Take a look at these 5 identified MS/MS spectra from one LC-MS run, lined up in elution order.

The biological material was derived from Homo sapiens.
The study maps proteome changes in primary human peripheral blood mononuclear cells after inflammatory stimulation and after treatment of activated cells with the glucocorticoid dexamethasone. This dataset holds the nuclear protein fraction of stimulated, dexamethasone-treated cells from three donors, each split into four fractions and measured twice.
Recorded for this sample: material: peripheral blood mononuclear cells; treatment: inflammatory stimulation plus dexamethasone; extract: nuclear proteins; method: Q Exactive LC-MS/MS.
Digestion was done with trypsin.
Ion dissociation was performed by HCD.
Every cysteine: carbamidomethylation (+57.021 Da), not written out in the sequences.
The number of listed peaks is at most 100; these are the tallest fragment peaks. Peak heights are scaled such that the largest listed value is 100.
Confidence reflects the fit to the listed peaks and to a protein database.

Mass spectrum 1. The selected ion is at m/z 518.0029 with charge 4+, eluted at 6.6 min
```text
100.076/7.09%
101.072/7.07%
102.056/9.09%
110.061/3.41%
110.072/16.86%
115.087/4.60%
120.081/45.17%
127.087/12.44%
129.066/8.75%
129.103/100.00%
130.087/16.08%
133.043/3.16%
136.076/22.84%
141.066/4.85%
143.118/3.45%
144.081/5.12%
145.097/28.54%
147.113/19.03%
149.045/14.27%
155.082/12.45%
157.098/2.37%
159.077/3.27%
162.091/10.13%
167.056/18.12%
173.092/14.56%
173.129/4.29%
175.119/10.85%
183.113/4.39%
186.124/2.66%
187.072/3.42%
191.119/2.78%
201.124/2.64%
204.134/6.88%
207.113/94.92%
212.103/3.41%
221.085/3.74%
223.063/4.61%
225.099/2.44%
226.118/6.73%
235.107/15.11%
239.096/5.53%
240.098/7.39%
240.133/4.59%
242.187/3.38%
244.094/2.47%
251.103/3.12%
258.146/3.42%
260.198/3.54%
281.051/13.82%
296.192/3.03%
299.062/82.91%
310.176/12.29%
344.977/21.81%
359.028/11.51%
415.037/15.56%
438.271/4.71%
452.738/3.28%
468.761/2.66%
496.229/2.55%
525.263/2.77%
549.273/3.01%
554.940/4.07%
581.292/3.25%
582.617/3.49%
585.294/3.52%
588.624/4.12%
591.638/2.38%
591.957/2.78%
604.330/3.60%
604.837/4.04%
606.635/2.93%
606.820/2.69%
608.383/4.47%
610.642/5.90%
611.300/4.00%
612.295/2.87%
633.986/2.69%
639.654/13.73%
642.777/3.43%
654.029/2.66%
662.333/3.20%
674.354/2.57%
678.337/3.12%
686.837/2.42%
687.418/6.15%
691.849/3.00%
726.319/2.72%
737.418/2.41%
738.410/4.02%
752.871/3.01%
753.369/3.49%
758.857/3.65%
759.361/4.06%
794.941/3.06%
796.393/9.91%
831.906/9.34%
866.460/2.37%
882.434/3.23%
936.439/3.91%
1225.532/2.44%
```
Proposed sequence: SFATASHRN[+0.9840]TEEEGLKYK
Conf.: confident, 99%
Monoisotopic mass: 2067.9861 Da; Observed mass: 2067.982 Da; Order taken from the database: S1-F2, H7-E11, G14-L15
Fragment matches:
m/z 129.10: y1-H2O
m/z 207.11: a2
m/z 120.08: Imm-F
m/z 136.08: Imm-Y
m/z 147.11: y1
m/z 110.07: Imm-H
m/z 130.09: y1-NH3
m/z 235.11: b2
m/z 310.18: y2
m/z 796.39: y13(2+)
m/z 831.91: y14(2+)
m/z 102.06: Imm-E
m/z 438.27: y3
m/z 608.38: y5
m/z 588.62: y15(3+)
m/z 554.94: y14(3+)
m/z 753.37: y12(2+)+i
m/z 882.43: y15(2+)
m/z 752.87: y12(2+)
m/z 612.30: y16(3+)
m/z 496.23: internal SHRN[+0.9840]
m/z 737.42: y6
m/z 866.46: y7

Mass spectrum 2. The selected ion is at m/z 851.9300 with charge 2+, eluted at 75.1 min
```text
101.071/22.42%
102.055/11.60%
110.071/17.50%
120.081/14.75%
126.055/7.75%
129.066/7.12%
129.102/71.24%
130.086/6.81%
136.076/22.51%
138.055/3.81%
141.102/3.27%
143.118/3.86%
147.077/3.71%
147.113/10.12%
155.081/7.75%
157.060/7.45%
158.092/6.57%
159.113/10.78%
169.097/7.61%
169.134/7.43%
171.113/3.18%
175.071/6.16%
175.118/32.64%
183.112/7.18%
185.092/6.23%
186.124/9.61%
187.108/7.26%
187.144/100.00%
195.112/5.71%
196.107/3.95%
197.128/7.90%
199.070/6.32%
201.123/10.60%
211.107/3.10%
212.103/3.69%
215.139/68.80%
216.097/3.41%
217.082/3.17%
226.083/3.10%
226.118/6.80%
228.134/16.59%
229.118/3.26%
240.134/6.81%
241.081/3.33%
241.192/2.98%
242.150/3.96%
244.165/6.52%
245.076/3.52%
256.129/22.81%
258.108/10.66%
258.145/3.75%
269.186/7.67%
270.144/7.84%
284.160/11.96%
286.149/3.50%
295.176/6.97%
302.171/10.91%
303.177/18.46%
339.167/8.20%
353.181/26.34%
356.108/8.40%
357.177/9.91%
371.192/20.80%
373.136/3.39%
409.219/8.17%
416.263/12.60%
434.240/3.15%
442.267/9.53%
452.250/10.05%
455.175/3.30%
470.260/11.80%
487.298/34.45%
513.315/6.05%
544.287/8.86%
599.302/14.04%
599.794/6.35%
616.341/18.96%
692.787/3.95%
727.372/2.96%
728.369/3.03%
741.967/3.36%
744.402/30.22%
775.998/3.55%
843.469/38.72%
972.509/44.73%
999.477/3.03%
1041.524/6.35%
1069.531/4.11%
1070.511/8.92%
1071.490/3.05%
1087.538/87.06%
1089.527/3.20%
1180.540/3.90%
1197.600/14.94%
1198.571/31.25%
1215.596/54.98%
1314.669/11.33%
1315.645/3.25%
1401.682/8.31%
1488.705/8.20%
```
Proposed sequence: TLSSVQN[+0.9840]EVQEALQR
Conf.: fairly confident, 90%
Monoisotopic mass: 1701.8533 Da; Observed mass: 1701.845 Da; Order taken from the database: T1-L2, Q6-N7
Fragment matches:
m/z 187.14: a2
m/z 1087.54: b10
m/z 215.14: b2
m/z 1215.60: y10
m/z 972.51: y8
m/z 843.47: y7
m/z 487.30: y4
m/z 175.12: y1
m/z 1198.57: b11-H2O
m/z 744.40: y6
m/z 101.07: Imm-Q
m/z 371.19: b4-H2O
m/z 303.18: y2
m/z 228.13: internal VQ
m/z 599.30: b6-NH3
m/z 416.26: y3
m/z 284.16: b3-H2O
m/z 470.26: b5-H2O
m/z 102.06: Imm-E
m/z 1314.67: y11
m/z 302.17: b3
m/z 159.11: internal SV-CO
m/z 258.11: internal QE
m/z 201.12: internal LS
m/z 357.18: internal EVQ
m/z 1070.51: b10-NH3
m/z 1401.68: y12
m/z 339.17: internal EVQ-H2O
m/z 197.13: b2-H2O
m/z 169.10: internal SV-H2O
m/z 157.06: internal SS-H2O
m/z 187.11: internal SV
m/z 183.11: internal LS-H2O
m/z 158.09: y1-NH3
m/z 599.79: y10-NH3(2+)
m/z 175.07: internal SS
m/z 242.15: internal LQ
m/z 147.08: internal SS-CO
m/z 245.08: internal N[+0.9840]E
m/z 286.15: y2-NH3
m/z 373.14: internal QN[+0.9840]E
m/z 229.12: internal EV
m/z 217.08: internal N[+0.9840]E-CO
m/z 211.11: internal EV-H2O
m/z 727.37: y6-NH3

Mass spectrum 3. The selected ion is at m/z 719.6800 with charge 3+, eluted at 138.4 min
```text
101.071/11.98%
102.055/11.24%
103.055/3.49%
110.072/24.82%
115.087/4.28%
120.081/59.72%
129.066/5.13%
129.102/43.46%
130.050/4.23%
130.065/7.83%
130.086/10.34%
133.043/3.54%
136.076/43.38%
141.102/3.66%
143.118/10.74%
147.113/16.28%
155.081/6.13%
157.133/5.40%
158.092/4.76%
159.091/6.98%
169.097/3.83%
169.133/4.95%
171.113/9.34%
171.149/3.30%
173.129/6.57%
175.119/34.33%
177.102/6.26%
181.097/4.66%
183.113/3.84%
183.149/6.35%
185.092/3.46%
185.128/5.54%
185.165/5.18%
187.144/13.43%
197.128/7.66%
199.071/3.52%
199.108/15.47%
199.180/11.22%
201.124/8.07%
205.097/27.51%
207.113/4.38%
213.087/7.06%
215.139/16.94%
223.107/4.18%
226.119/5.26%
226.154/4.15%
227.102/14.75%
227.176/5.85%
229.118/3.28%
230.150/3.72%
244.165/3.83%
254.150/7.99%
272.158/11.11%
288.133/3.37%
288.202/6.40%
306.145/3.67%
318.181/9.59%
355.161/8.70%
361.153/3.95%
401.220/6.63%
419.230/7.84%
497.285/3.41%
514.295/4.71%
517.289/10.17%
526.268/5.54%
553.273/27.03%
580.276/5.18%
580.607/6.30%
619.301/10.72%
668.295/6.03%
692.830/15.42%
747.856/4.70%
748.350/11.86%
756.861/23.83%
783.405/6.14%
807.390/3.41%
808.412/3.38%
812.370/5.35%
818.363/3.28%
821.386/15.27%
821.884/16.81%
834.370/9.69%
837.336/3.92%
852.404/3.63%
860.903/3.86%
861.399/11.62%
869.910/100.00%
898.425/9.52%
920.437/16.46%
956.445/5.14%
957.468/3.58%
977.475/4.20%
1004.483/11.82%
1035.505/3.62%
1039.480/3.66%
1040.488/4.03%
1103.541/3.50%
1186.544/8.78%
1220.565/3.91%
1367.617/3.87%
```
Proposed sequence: FGLTPEQFGENLRDSYQR
Conf.: fairly confident, 90%
Monoisotopic mass: 2156.0287 Da; Observed mass: 2156.018 Da; Order taken from the database: F1-G2, L12-R13, S15-Q17
Fragment matches:
m/z 869.91: y14(2+)
m/z 120.08: Imm-F
m/z 136.08: Imm-Y
m/z 175.12: y1
m/z 205.10: b2
m/z 553.27: y4
m/z 756.86: y12(2+)
m/z 215.14: internal LT
m/z 821.88: y13(2+)+i
m/z 199.11: internal TP
m/z 692.83: y11(2+)
m/z 821.39: y13(2+)
m/z 227.10: internal PE
m/z 187.14: internal LT-CO
m/z 101.07: Imm-Q
m/z 748.35: y12-NH3(2+)
m/z 861.40: y14-NH3(2+)
m/z 102.06: Imm-E
m/z 272.16: internal GLT
m/z 143.12: internal GL-CO
m/z 619.30: y10(2+)
m/z 318.18: b3
m/z 171.11: internal GL
m/z 355.16: internal PEQ
m/z 254.15: internal GLT-H2O
m/z 419.23: b4
m/z 197.13: internal LT-H2O
m/z 401.22: b4-H2O
m/z 177.10: a2
m/z 668.30: y5
m/z 526.27: y8(2+)
m/z 812.37: y13-H2O(2+)
m/z 158.09: y1-NH3
m/z 747.86: y12-H2O(2+)
m/z 181.10: internal TP-H2O
m/z 977.48: b9
m/z 1220.57: b11
m/z 1367.62: y11-NH3
m/z 860.90: y14-H2O(2+)

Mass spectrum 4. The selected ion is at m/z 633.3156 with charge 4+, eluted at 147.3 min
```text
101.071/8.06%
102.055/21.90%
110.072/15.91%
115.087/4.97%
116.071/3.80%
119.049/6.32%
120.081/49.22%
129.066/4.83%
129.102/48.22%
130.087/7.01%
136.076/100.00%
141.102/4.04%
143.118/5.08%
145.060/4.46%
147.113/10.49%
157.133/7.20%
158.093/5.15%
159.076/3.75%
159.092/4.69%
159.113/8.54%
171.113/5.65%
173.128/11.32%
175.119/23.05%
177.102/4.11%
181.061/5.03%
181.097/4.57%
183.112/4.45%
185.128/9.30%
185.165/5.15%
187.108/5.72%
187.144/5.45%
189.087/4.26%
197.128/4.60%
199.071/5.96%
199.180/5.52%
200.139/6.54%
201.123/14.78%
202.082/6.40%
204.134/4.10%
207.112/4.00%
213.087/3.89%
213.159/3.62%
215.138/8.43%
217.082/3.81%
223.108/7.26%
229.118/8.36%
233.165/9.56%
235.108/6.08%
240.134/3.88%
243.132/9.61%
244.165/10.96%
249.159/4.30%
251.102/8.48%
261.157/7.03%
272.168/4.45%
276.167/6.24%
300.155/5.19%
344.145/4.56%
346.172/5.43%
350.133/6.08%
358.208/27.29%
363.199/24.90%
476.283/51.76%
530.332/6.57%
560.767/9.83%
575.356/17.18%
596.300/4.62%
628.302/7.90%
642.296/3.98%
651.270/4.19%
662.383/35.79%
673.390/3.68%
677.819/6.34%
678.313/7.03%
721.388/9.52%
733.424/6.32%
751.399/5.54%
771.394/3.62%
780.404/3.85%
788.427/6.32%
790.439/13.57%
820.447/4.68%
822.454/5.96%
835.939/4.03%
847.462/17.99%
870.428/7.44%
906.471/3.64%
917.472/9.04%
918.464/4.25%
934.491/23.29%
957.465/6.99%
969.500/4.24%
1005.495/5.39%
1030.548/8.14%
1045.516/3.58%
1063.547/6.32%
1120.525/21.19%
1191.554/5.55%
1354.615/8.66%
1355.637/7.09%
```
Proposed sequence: YSEDRIGLADYALESGGASVISTR
Conf.: confident, 99%
Monoisotopic mass: 2529.2347 Da; Observed mass: 2529.233 Da; Order taken from the database: Y1-S2, E3-R5, I6-A9
Fragment matches:
m/z 136.08: Imm-Y
m/z 476.28: y4
m/z 662.38: y6
m/z 358.21: y7-H2O(2+)
m/z 363.20: y3
m/z 934.49: y10
m/z 175.12: y1
m/z 102.06: Imm-E
m/z 1120.53: b10
m/z 847.46: y9
m/z 575.36: y5
m/z 201.12: internal IS
m/z 790.44: y8
m/z 173.13: internal IS-CO
m/z 560.77: b10(2+)
m/z 243.13: internal LE
m/z 185.13: internal LA
m/z 917.47: y10-NH3
m/z 1354.62: b12
m/z 159.11: internal SV-CO
m/z 251.10: b2
m/z 215.14: internal LE-CO
m/z 101.07: internal GA-CO
m/z 223.11: a2
m/z 157.13: internal LA-CO
m/z 202.08: internal SGG
m/z 677.82: b12(2+)
m/z 733.42: y7
m/z 1063.55: y11
m/z 276.17: y2
m/z 350.13: internal ADY
m/z 235.11: internal YA
m/z 199.07: internal SE-H2O
m/z 187.11: internal SV
m/z 171.11: internal IG
m/z 346.17: y3-NH3
m/z 1005.50: b9
m/z 300.16: internal LAD
m/z 158.09: y1-NH3
m/z 185.17: internal VI-CO
m/z 143.12: internal IG-CO
m/z 129.07: internal GA
m/z 145.06: internal SG
m/z 183.11: internal IS-H2O
m/z 189.09: internal ST
m/z 651.27: b5
m/z 207.11: internal YA-CO
m/z 642.30: b11(2+)
m/z 217.08: internal SE
m/z 159.08: internal AS
m/z 213.16: internal VI
m/z 1045.52: y11-H2O

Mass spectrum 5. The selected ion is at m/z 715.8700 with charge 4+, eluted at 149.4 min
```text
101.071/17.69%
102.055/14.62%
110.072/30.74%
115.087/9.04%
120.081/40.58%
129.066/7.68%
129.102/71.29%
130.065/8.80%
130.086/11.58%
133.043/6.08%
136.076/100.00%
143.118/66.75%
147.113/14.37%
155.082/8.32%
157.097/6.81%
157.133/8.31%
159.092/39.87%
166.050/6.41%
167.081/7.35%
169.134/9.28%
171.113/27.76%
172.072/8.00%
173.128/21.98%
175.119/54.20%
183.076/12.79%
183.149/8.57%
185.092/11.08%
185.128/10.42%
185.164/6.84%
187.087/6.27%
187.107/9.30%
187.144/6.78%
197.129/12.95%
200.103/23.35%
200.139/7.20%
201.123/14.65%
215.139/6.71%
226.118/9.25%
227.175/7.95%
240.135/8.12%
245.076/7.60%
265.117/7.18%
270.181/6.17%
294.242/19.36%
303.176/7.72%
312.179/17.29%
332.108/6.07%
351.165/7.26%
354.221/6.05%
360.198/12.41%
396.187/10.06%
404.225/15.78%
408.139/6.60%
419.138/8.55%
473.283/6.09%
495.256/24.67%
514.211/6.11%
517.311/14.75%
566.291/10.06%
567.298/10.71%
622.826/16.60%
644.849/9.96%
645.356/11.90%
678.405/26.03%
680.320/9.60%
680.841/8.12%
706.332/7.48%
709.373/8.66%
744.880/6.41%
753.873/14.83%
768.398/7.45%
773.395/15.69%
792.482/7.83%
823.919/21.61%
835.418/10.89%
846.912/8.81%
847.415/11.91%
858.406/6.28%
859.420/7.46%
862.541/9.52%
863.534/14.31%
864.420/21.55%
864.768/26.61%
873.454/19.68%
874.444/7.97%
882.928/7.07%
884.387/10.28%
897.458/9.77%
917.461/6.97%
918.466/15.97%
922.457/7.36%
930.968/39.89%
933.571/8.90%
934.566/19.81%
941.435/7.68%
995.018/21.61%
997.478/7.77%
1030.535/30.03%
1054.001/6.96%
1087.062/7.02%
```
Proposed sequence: GLVSSDELAKDVTGAEALLERHQEHR
Conf.: confident, 99%
Monoisotopic mass: 2859.4475 Da; Observed mass: 2859.451 Da; Order taken from the database: G1-L2, S5-E7, A17-R21, H22-E24
Fragment matches:
m/z 143.12: a2
m/z 175.12: y1
m/z 930.97: y16(2+)
m/z 110.07: Imm-H
m/z 1030.54: y18(2+)
m/z 171.11: b2
m/z 823.92: y14(2+)
m/z 995.02: y17(2+)
m/z 864.42: y23(3+)
m/z 873.45: y15(2+)
m/z 101.07: Imm-Q
m/z 312.18: y2
m/z 773.40: y13(2+)
m/z 102.06: Imm-E
m/z 645.36: y10(2+)+i
m/z 835.42: y22(3+)
m/z 644.85: y10(2+)
m/z 897.46: y24(3+)
m/z 709.37: y11(2+)
m/z 419.14: internal SSDE
m/z 706.33: y5
m/z 922.46: y16-NH3(2+)
m/z 1087.06: y19(2+)
m/z 744.88: y12(2+)
m/z 270.18: b3
m/z 332.11: internal SDE